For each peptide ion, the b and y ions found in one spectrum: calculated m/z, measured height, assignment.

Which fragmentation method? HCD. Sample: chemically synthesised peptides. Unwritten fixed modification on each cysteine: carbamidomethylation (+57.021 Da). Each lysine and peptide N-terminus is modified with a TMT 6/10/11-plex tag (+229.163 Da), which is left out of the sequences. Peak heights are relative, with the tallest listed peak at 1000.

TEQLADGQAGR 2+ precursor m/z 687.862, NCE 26
#1 175.119; I=94 (y1)
#2 303.178; I=62 (y3)
#3 331.218; I=94 (b1)
#4 460.260; I=125 (b2)
#5 488.258; I=1000 (y5)
#6 588.319; I=62 (b3)
#7 674.322; I=62 (y7)
#8 701.403; I=94 (b4)
#9 772.440; I=94 (b5)
#10 787.406; I=62 (y8)
#11 887.467; I=938 (b6)
#12 915.464; I=156 (y9)
#13 1044.507; I=62 (y10)
#14 1072.547; I=94 (b8)
#15 1143.584; I=62 (b9)
#16 1200.606; I=94 (b10)

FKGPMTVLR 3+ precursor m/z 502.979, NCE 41
#1 175.119; I=1000 (y1)
#2 288.203; I=80 (y2)
#3 367.752; I=90 (b2^2)
#4 377.239; I=140 (b1)
#5 387.271; I=50 (y3)
#6 396.263; I=420 (b3^2)
#7 444.789; I=60 (b4^2)
#8 488.319; I=150 (y4)
#9 510.309; I=600 (b5^2)
#10 560.833; I=770 (b6^2)
#11 565.849; I=160 (y8^2)
#12 610.367; I=150 (b7^2)
#13 619.360; I=70 (y5)
#14 716.412; I=130 (y6)
#15 734.497; I=20 (b2)
#16 773.434; I=260 (y7)
#17 791.518; I=20 (b3)
#18 1120.659; I=100 (b6)

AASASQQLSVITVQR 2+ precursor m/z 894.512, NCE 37
#1 175.119; I=800 (y1)
#2 301.207; I=1000 (b1)
#3 303.178; I=180 (y2)
#4 372.244; I=640 (b2)
#5 402.246; I=150 (y3)
#6 459.276; I=600 (b3)
#7 503.294; I=260 (y4)
#8 530.314; I=490 (b4)
#9 616.378; I=170 (y5)
#10 617.346; I=360 (b5)
#11 715.446; I=80 (y6)
#12 744.412; I=20 (y14^2)
#13 745.404; I=380 (b6)
#14 802.478; I=210 (y7)
#15 873.463; I=470 (b7)
#16 915.562; I=150 (y8)
#17 986.547; I=170 (b8)
#18 1043.621; I=120 (y9)
#19 1073.579; I=150 (b9)
#20 1171.679; I=60 (y10)
#21 1172.647; I=190 (b10)
#22 1258.711; I=120 (y11)
#23 1285.731; I=50 (b11)
#24 1329.749; I=70 (y12)
#25 1416.781; I=70 (y13)
#26 1487.818; I=60 (y14)
#27 1613.906; I=100 (b14)

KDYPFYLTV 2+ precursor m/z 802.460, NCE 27
#1 219.134; I=110 (y2)
#2 332.218; I=20 (y3)
#3 481.789; I=30 (b4^2)
#4 555.323; I=210 (b5^2)
#5 587.428; I=10 (b1)
#6 636.855; I=650 (b6^2)
#7 693.397; I=1000 (b7^2)
#8 702.455; I=130 (b2)
#9 739.403; I=20 (y6)
#10 743.921; I=650 (b8^2)
#11 865.518; I=50 (b3)
#12 902.466; I=60 (y7)
#13 1109.640; I=50 (b5)
#14 1272.703; I=50 (b6)
#15 1385.787; I=40 (b7)